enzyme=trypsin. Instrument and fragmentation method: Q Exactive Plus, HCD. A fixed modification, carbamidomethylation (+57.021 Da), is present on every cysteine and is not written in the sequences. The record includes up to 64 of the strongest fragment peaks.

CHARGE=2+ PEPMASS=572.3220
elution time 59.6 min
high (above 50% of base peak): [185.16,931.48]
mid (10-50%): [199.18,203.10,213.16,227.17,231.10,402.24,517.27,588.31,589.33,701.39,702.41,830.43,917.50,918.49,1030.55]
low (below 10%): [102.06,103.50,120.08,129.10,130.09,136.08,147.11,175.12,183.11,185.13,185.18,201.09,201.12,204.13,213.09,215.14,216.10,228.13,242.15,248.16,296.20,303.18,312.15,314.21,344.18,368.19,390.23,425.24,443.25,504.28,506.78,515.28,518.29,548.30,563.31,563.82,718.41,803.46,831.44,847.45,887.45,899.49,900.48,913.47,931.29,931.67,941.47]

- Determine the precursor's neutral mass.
  Neutral mass = 2 × (m/z − 1.00728) = 1142.629 Da.

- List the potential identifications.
  IVTELADVGAR, 0.99

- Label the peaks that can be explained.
  931.48 → y9
185.16 → a2
701.39 → y7
588.31 → y6
213.16 → b2
402.24 → y4
231.10 → int. TE
830.43 → y8
517.27 → y5
1030.55 → y10
203.10 → int. TE-CO
506.78 → y10-H2O(2+)
175.12 → y1
303.18 → y3
443.25 → b4
425.24 → b4-H2O
314.21 → b3
201.12 → int. VT
344.18 → int. TEL
913.47 → y9-H2O
296.20 → b3-H2O
102.06 → immonium E
228.13 → int. VGA
563.31 → precursor-H2O(2+)
183.11 → int. VT-H2O
213.09 → int. TE-H2O
185.13 → int. LA

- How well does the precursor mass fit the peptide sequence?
  The error is -0.1 ppm relative to the theoretical m/z of 572.3220.

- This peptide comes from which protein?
  Threonine dehydratase (AXG93_1593s1480, A0A176WMA9), residues 481 to 491 (other genes whose proteins hold it: 1).

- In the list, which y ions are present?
  y1, y3, y4, y5, y6, y7, y8, y9 and y10.